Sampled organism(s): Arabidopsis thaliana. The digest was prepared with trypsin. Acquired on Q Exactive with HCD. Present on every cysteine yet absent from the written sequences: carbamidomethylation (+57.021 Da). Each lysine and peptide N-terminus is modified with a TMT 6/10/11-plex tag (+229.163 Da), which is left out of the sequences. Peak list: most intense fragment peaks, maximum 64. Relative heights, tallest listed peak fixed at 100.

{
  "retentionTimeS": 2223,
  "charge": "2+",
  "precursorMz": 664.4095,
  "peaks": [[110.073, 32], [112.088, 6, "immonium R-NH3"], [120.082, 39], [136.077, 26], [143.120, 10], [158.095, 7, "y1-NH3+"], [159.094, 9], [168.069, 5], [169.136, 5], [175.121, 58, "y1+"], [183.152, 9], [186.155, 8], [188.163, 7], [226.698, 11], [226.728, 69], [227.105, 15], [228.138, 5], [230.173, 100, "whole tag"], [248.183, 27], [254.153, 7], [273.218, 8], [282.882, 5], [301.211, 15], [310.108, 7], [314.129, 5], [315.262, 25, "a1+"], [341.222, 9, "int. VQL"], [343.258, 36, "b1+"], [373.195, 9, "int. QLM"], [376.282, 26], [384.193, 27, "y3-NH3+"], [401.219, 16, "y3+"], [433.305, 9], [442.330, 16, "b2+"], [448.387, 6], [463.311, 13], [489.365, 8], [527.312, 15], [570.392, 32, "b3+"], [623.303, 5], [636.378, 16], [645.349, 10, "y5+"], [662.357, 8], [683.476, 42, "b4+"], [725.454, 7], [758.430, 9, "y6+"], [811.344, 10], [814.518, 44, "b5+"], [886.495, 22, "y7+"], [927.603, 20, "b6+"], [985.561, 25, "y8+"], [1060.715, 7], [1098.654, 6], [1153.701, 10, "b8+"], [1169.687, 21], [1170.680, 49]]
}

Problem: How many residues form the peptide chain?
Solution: 9 amino acid residues.

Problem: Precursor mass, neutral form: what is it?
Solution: That works out to 1326.804 Da: (m/z − 1.00728) × 2.

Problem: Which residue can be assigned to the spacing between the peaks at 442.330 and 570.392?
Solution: Delta = 128.062; match: glutamine (Q) (residue mass 128.059).

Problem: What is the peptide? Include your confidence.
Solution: LVQLMLPER
Conf.: almost certain, 99%
Not ruled out: -